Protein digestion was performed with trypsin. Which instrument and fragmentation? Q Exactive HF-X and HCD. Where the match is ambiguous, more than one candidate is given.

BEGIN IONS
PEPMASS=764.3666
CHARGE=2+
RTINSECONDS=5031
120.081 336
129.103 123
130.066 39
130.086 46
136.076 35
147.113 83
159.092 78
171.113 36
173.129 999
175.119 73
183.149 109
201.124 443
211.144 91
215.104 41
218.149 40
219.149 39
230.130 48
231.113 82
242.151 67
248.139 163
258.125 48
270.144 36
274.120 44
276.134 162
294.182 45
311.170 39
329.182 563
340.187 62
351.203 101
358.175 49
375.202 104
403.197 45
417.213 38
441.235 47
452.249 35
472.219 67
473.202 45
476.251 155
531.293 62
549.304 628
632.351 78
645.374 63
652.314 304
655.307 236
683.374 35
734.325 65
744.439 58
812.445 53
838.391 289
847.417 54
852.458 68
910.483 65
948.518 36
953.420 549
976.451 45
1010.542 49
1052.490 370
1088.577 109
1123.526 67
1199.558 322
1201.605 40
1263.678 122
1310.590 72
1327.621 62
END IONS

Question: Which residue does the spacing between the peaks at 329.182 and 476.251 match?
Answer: That is a gap of 147.069, so it matches phenylalanine (F) (residue mass 147.068).

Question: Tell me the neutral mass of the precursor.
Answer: 1526.719 Da [(m/z − 1.00728) × 2].

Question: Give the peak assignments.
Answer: 120.081 is immonium F | 129.103 is y1-H2O | 130.086 is y1-NH3 | 147.113 is y1 | 159.092 is immonium W | 173.129 is a2 | 201.124 is b2 | 215.104 is int. VD | 242.151 is int. IQ | 248.139 is int. QF-CO | 276.134 is int. QF | 294.182 is y2 | 311.170 is b3-H2O | 329.182 is b3 | 351.203 is y3 | 375.202 is int. QFV | 403.197 is int. PTGF | 452.249 is y4 | 476.251 is b4 | 531.293 is y5-H2O | 549.304 is y5 | 652.314 is y6 | 655.307 is y11-H2O(2+) | 838.391 is y7 | 953.420 is y8 | 1052.490 is y9 | 1199.558 is y10 | 1310.590 is y11-NH3 | 1327.621 is y11

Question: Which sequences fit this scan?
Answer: SIQFVDWCPTGFK
Match confidence: almost certain
Another precursor seems to contribute: VRELFVQSEIFPLETPAFAIKEQGFR, charge 4, m/z 763.66; its peaks: 175.119 is y1 | 645.374 is b5 | 744.439 is b6 | 1088.577 is b9 | 1263.678 is y11